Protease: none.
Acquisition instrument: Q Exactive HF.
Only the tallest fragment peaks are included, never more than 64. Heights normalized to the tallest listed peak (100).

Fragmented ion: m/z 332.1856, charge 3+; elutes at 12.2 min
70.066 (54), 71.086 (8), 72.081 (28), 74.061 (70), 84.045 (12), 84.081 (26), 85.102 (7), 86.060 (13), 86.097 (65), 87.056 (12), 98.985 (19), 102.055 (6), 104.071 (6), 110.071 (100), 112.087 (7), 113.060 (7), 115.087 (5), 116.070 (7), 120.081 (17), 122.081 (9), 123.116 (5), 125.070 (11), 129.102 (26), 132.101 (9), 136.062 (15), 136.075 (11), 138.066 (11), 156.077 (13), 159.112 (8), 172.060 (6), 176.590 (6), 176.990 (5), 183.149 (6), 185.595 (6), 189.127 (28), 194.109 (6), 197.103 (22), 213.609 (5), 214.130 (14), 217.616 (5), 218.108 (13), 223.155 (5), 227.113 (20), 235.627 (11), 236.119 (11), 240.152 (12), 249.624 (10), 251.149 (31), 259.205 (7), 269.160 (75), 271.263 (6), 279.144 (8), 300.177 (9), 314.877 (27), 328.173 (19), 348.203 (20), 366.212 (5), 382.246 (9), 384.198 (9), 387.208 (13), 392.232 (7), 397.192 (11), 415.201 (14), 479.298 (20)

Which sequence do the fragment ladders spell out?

The 3+ precursor ion, m/z 332.1856, has neutral mass 993.535 Da.

Beginning at water plus a proton (19.018), read the y ions from the C-terminus:
y1 132.101: +113.083 = L/I
y2 269.160: +137.059 = H
y3 382.246: +113.086 = L/I
y4 479.298: +97.052 = P
Intact peptide (MH+) less the final y ion: 515.24 = an unresolved gap

b ions read from the N-terminal end; the starting point is a proton (1.007):
b2 214.130: +213.123 = a gap (could be G + R, or N + V, in either order)
b3 328.173: +114.043 = N
b4 415.201: +87.028 = S

From b 415.201, y 479.298 and the neutral mass: 101.05 = T

The steps fix <213.123>NSTPLHL, where a mass stands for residues that they leave open. L is written for L/I.

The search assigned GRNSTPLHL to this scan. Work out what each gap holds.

The gap of 213.123 is GR, calculated 213.123.
Peptide mass: 993.536 Da (calculated).

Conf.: very strong, 99%
Annotation:
imm(P)	70.066
imm(T)	74.061
imm(L/I)	86.097
imm(N)	87.056
imm(H)	110.071
imm(R-NH3)	112.087
y1	132.101
b3-NH3++	156.077
b2-NH3	197.103
b2	214.130
y4++	240.152
b5-H2O++	249.624
y2-H2O	251.149
y2	269.160
a3	300.177
b3	328.173
int(PLH)	348.203
y3	382.246
a4	387.208
b4-H2O	397.192
b4	415.201
y4	479.298